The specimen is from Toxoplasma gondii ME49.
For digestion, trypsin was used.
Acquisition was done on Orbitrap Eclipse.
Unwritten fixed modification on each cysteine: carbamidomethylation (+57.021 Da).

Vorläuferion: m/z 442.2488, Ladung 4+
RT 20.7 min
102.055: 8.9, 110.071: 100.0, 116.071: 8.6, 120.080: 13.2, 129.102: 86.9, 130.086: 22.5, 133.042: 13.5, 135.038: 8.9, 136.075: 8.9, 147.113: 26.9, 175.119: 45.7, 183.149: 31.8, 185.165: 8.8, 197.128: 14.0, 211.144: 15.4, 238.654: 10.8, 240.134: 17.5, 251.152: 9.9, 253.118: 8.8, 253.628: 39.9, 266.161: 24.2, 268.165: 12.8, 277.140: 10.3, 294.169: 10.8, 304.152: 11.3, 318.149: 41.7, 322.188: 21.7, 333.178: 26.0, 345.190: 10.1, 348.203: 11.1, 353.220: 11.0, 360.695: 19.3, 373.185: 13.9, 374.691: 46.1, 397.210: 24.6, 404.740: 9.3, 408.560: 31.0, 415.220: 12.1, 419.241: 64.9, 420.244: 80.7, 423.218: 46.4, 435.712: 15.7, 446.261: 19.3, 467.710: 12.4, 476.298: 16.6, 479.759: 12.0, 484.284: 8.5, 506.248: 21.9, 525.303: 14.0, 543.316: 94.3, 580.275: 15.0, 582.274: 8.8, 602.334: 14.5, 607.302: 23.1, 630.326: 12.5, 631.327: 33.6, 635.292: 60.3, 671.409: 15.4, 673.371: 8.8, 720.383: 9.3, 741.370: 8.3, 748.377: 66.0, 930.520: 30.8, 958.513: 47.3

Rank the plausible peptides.
HRPDELPLHKPLGEK (confident, 99%)

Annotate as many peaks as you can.
147.113 -> y(1) +K, 333.178 -> y(3) +GE, 446.261 -> y(4) +L, 543.316 -> y(5) +P, 671.409 -> y(6) +K, 404.740 -> y(7) 2+ +H, 294.169 -> b(2) +HR, 506.248 -> b(4) +PD, 253.628 -> b(4) 2+, 635.292 -> b(5) +E, 318.149 -> b(5) 2+, 748.377 -> b(6) +L, 374.691 -> b(6) 2+, 423.218 -> b(7) 2+ +P, 958.513 -> b(8) +L, 479.759 -> b(8) 2+, 408.560 -> b(10) 3+ +HK, 129.102 -> y(1)-H2O, 130.086 -> y(1)-NH3, 525.303 -> y(5)-H2O, 277.140 -> b(2)-NH3, 720.383 -> a(6), 930.520 -> a(8), 183.149 -> internal-LP-CO, 211.144 -> internal-LP, 251.152 -> internal-LH, 266.161 -> internal-HK, 268.165 -> internal-PLG, 348.203 -> internal-PLH, 397.210 -> internal-PLGE, 476.298 -> internal-PLHK, 102.055 -> immonium E, 110.071 -> immonium H

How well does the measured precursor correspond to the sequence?
Theory gives m/z 442.2482; the error is then +1.5 ppm.

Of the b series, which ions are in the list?
b2, b4, b5, b6, b7, b8 and b10.

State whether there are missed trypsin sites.
Count: 0.

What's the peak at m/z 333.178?
That's y(3) at m/z 333.178, in other words the last 3 residues (GEK), charge 1+.